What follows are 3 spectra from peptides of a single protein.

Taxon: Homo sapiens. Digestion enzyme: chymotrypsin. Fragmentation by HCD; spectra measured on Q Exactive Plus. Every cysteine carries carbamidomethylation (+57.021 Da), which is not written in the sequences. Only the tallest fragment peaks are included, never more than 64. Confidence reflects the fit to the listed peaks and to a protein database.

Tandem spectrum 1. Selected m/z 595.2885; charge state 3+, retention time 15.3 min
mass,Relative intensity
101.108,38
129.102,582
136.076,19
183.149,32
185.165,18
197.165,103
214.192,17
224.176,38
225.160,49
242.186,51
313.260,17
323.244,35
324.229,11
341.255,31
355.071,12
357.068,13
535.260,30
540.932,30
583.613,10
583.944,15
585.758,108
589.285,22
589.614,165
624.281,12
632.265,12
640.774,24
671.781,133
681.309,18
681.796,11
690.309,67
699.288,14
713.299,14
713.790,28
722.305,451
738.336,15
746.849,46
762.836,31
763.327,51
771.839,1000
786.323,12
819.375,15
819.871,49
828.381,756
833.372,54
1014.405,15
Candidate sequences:
#1 KLVTGDRNNSSCRNY	confident
Fragment matches: a(1) at 101.108, imm Y at 136.076, a(2) at 214.192, b(2)-H2O at 224.176, b(2)-NH3 at 225.160, b(2) at 242.186, a(3) at 313.260, b(3)-H2O at 323.244, b(3)-NH3 at 324.229, b(3) at 341.255, y(9)++ at 585.758, p-H2O+++ at 589.285, p-NH3+++ at 589.614, y(11)++ at 671.781, y(5) at 699.288, y(12)-H2O++ at 713.299, y(12)-NH3++ at 713.790, y(12)++ at 722.305, y(13)-H2O++ at 762.836, y(13)-NH3++ at 763.327, y(13)++ at 771.839, y(6) at 786.323, y(14)-H2O++ at 819.375, y(14)-NH3++ at 819.871, y(14)++ at 828.381, y(8) at 1014.405

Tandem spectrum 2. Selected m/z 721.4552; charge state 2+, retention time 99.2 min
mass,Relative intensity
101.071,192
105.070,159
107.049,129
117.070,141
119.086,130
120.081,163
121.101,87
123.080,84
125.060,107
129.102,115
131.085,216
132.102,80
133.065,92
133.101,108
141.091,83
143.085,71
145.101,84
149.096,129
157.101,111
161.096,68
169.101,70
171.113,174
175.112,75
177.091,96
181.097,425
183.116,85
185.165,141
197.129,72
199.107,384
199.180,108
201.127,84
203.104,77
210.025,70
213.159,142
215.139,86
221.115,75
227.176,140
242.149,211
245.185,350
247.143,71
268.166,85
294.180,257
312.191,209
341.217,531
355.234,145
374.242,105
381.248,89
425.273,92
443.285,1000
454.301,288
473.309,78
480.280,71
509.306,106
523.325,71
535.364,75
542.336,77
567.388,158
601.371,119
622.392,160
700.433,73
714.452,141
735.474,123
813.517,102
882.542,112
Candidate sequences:
#1 VLQIIFVSVPTLL	confident
Fragment matches: imm Q at 101.071, imm F at 120.081, y(1) at 132.102, a(2) at 185.165, b(2) at 213.159, y(2)-H2O at 227.176, y(2) at 245.185, int PTL-H2O at 294.180, int PTL at 312.191, b(3) at 341.217, int LQI at 355.234, int IIF at 374.242, y(4)-H2O at 425.273, y(4) at 443.285, b(4) at 454.301, int IIFV at 473.309, b(5) at 567.388, b(6) at 714.452, b(7) at 813.517, b(8)-H2O at 882.542

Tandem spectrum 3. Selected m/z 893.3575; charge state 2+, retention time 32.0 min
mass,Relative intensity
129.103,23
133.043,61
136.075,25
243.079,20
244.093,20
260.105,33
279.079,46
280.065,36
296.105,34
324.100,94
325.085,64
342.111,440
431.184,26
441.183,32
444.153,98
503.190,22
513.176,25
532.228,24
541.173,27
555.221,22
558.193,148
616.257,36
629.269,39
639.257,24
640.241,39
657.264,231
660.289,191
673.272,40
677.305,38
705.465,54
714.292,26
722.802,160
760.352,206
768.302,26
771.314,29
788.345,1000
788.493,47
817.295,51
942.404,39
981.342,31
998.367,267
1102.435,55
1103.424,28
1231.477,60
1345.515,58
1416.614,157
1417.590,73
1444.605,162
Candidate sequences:
#1 RCNTQQPGCENVCY	confident
Fragment matches: imm C(cam) at 133.043, imm Y at 136.075, int EN at 244.093, int VC at 260.105, y(2)-H2O at 324.100, y(2) at 342.111, b(3) at 431.184, y(3) at 441.183, int PGCE at 444.153, int CENV at 503.190, b(4) at 532.228, y(4) at 555.221, int PGCEN at 558.193, b(10)++ at 616.257, int PGCENV at 657.264, b(5) at 660.289, b(11)++ at 673.272, b(12)-NH3++ at 714.292, b(12)++ at 722.802, a(6) at 760.352, b(6)-NH3 at 771.314, b(6) at 788.345, b(8) at 942.404, y(8)-NH3 at 981.342, y(8) at 998.367, b(9) at 1102.435, b(10) at 1231.477, b(11) at 1345.515, a(12) at 1416.614, b(12) at 1444.605

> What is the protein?
Gap junction alpha-1 protein (GJA1, P17302).

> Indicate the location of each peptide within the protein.
RCNTQQPGCENVCY (53-66), VLQIIFVSVPTLL (79-91), KLVTGDRNNSSCRNY (287-301).

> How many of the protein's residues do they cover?
11% of the protein: 42 of 382 residues.